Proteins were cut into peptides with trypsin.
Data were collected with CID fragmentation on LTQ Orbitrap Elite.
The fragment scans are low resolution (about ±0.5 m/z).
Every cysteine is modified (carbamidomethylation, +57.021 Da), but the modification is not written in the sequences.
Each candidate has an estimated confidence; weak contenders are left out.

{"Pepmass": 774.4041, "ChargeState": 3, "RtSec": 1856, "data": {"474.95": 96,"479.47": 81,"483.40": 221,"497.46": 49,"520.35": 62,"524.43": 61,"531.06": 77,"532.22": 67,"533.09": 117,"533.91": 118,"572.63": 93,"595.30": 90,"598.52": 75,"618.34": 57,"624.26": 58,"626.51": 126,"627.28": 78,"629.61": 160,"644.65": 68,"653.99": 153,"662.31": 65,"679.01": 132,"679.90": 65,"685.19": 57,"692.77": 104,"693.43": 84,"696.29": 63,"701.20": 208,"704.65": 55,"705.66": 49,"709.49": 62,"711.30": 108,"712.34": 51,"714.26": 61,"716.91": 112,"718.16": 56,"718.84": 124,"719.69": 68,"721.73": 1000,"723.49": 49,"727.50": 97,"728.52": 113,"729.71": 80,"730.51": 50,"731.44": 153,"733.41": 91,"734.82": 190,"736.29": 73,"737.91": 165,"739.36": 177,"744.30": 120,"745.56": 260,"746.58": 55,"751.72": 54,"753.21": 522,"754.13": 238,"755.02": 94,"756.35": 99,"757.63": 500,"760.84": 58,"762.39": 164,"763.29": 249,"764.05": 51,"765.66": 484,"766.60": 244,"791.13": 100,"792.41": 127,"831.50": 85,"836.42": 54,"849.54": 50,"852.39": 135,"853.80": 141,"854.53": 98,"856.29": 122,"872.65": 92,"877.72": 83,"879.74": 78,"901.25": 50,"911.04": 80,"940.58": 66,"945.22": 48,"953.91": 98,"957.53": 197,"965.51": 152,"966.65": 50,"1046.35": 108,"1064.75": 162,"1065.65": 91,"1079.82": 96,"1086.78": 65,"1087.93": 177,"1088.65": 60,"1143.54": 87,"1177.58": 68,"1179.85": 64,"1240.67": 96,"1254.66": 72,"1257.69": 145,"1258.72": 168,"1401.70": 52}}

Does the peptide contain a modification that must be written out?
No.

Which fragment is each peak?
483.40 = b9++, 957.53 = y9, 1064.75 = b10, 629.61 = y12++, 965.51 = b9, 1257.69 = y12, 852.39 = b8, 679.01 = y13++, 626.51 = y6, 856.29 = y8, 533.09 = b10++, 727.50 = y7, 572.63 = y11++, 733.41 = b14++, 1065.65 = b10 iso1, 595.30 = b6, 1143.54 = y11, 479.47 = y9++, 709.49 = y7-H2O, 618.34 = b12++, 966.65 = b9 iso1

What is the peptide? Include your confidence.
{"GRAPVNWALVNGETETGATLHK": "99%"}

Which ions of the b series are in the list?
b6, b8, b9, b10, b12 and b14.

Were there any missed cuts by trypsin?
Yes: after R2 (1 in all).

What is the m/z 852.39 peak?
m/z 852.39 = b8; the first 8 residues (GRAPVNWA), charge 1+.

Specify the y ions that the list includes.
y6, y7, y8, y9, y11, y12 and y13.